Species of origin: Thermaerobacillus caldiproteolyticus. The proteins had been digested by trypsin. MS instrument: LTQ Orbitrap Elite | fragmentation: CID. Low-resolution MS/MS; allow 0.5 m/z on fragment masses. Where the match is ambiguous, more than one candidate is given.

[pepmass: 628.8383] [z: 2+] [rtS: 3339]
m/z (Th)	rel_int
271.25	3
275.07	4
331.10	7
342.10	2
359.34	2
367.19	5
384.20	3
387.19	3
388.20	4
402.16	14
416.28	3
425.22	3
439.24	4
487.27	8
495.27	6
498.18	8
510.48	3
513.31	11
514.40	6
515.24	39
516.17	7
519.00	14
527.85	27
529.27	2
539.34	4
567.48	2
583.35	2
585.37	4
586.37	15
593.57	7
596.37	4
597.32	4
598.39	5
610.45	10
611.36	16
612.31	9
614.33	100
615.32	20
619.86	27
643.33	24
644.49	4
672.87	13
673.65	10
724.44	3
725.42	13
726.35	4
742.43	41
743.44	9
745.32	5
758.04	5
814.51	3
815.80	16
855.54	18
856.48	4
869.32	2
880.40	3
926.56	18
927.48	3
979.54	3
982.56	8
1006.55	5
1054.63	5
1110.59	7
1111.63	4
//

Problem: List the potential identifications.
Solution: AMQALQPELQK
Estimated confidence: confident
Lower-ranked matches: none in contention

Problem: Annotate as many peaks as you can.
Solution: 275.07 y2, 388.20 y3, 614.33 y5, 742.43 y6, 855.54 y7, 926.56 y8, 1054.63 y9, 527.85 y9(2+), 331.10 b3, 402.16 b4, 515.24 b5, 643.33 b6, 982.56 b9, 1110.59 b10, 596.37 y5-H2O, 597.32 y5-NH3, 724.44 y6-H2O, 725.42 y6-NH3, 519.00 y9-H2O(2+), 384.20 b4-H2O, 498.18 b5-NH3, 487.27 a5, 619.86 prec-H2O(2+), 516.17 b5 M+1, 615.32 y5 M+1, 644.49 b6 M+1, 726.35 y6-NH3 M+1, 743.44 y6 M+1, 856.48 y7 M+1, 927.48 y8 M+1, 1111.63 b10 M+1

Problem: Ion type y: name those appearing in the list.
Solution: y2, y3, y5, y6, y7, y8 and y9.